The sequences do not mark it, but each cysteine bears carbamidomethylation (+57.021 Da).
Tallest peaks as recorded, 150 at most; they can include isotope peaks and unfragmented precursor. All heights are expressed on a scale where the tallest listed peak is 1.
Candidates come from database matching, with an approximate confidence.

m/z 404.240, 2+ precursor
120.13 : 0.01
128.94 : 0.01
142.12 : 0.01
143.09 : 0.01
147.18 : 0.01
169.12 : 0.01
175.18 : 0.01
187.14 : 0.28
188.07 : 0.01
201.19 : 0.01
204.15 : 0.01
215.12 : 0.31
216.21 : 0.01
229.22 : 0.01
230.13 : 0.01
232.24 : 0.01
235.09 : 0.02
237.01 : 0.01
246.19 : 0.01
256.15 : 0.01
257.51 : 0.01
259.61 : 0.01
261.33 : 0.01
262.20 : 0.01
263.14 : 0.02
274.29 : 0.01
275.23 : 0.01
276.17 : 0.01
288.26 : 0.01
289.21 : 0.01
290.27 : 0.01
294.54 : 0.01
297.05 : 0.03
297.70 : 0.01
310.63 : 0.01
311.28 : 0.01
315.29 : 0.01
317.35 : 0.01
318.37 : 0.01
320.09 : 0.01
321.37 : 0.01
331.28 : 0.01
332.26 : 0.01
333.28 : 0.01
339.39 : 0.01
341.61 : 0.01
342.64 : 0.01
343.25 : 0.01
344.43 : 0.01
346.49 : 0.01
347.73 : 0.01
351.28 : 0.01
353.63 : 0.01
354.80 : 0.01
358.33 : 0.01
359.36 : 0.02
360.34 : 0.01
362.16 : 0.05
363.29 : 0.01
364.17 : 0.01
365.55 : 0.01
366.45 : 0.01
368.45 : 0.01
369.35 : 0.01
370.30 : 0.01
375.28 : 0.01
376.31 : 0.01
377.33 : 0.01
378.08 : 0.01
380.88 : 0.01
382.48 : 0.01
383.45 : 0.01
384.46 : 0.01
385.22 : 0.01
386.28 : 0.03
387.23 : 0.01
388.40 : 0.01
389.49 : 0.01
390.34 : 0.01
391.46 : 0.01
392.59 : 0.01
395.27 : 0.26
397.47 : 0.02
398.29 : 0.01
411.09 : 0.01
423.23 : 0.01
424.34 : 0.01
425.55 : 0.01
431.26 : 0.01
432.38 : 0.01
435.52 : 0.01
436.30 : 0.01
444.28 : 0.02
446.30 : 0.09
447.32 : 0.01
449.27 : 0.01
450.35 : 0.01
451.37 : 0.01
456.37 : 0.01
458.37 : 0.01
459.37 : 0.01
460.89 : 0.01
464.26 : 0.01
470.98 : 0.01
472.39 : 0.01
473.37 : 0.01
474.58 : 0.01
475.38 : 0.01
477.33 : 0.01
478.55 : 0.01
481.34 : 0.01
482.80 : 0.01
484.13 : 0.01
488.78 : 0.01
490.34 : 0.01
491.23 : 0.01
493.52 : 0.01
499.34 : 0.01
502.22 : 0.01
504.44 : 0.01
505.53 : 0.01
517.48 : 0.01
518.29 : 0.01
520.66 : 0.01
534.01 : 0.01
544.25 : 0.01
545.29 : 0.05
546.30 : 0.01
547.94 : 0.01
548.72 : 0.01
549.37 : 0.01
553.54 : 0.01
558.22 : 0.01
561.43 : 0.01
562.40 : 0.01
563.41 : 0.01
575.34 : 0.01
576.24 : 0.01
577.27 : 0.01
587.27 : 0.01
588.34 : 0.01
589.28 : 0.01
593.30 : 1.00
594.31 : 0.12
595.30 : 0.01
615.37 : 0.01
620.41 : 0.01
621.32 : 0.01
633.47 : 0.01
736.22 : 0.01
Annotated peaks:
y3	359.36
y4	446.30
y5	593.30
b2	215.12
b3	362.16
b5-NH3	545.29
a2	187.14
parent-H2O^2	395.27
y3 isotope	360.34
b3 isotope	363.29
y4 isotope	447.32
b5-NH3 isotope	546.30
y5 isotope	594.31
Likeliest peptide: TLFSLAR
Posterior probability: 99%
Mods: none; Monoisotopic mass: 806.4650 Da; Share of listed intensity explained: 75%; Cleavages seen: 3 of 6; Stretches of unproven order: T1-L2, L5-R7

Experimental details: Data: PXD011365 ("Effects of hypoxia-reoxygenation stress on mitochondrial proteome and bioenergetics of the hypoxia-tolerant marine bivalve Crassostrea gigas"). The sample comes from Magallana gigas. Experimental condition: material: gill mitochondria; extract: phosphoprotein-enriched mitochondrial proteins. The digestion used trypsin. Fragment masses are of low resolution, good to about 0.5 m/z.